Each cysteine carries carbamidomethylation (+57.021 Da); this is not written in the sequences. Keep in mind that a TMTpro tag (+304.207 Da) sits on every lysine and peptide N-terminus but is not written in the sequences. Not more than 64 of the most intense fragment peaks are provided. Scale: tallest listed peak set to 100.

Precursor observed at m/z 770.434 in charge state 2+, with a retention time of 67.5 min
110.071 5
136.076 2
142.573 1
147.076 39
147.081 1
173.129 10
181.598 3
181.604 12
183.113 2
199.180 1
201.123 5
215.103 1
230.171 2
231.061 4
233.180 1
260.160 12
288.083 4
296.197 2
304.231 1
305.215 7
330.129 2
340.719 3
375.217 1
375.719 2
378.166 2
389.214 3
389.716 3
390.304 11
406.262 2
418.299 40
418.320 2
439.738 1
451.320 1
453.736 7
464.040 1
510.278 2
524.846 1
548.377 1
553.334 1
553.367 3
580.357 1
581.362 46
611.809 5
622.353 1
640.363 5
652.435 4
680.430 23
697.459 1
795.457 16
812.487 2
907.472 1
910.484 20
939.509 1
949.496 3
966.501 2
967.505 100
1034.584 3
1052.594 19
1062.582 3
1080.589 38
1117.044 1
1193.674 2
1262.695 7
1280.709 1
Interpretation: IYVDDGLISLQ [99%]
PTMs: only the fixed ones; Monoisotopic mass: 1538.8517 Da; Explained intensity: 84%; Protein's organism: Mus musculus; Precursor neutral mass: 1538.853 Da
Identified fragments:
y1 147.076
y2 260.160
b1 418.299
b2 581.362
b3 680.430
b4 795.457
b5 910.484
b6 967.505
b7 1080.589
b8 1193.674
b9 1280.709
b6-18 949.496
b7-18 1062.582
b9-18 1262.695
a1 390.304
a2 553.367
a3 652.435
a6 939.509
a7 1052.594
internal IS-28 173.129
internal IS-18 183.113
internal IS 201.123
internal VD 215.103
internal DD 231.061
internal DDG 288.083
internal VDD 330.129
internal YVD 378.166
imm Y 136.076
intact tag 305.215

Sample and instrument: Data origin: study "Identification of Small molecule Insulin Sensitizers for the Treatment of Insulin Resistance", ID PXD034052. Origin (species): Mus musculus. Peptides were produced with trypsin as the protease. Spectra were acquired by HCD fragmentation; the instrument was Orbitrap Eclipse.